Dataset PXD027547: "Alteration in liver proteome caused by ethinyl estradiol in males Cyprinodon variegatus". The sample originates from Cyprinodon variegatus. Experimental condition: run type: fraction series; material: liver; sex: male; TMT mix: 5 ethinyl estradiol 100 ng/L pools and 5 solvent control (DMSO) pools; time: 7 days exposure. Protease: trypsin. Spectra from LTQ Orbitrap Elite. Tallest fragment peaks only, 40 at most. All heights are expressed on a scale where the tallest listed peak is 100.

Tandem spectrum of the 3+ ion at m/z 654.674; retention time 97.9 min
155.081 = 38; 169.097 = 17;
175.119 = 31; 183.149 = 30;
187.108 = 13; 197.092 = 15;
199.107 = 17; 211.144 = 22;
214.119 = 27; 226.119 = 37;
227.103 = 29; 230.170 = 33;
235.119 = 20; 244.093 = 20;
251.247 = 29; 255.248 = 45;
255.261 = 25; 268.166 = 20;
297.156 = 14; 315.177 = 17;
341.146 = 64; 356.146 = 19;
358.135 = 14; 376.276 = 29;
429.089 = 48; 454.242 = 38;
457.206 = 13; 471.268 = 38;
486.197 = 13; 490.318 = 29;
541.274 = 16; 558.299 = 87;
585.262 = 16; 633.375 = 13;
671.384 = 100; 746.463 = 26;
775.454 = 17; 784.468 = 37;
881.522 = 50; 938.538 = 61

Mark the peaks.
155.081 = PG internal, 175.119 = y1, 183.149 = PL-CO internal, 197.092 = b2-NH3, 211.144 = PL internal, 214.119 = b2, 226.119 = QP internal, 244.093 = DQ internal, 268.166 = GPL internal, 297.156 = PQA internal, 341.146 = DQP internal, 358.135 = NAGD internal, 454.242 = y4-NH3, 457.206 = b5, 471.268 = y4, 541.274 = y5-NH3, 558.299 = y5, 585.262 = b6, 671.384 = y6, 784.468 = y7, 881.522 = y8, 938.538 = y9

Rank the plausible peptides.
VNAGDQPGADVGPLISPQAR
Estimated confidence: confident, 99%

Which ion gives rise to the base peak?
For m/z 671.384, the assignment is y6: the last 6 residues (ISPQAR), charge 1+.

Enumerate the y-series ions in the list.
y1, y4, y5, y6, y7, y8 and y9.

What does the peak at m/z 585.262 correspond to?
The ion observed at m/z 585.262 is b6. It represents the first 6 residues (VNAGDQ), charge 1+.

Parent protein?
Methylmalonate-semialdehyde/malonate-semialdehyde dehydrogenase [acylating], mitochondrial (A0A3Q2EJU0), residues 336 to 355.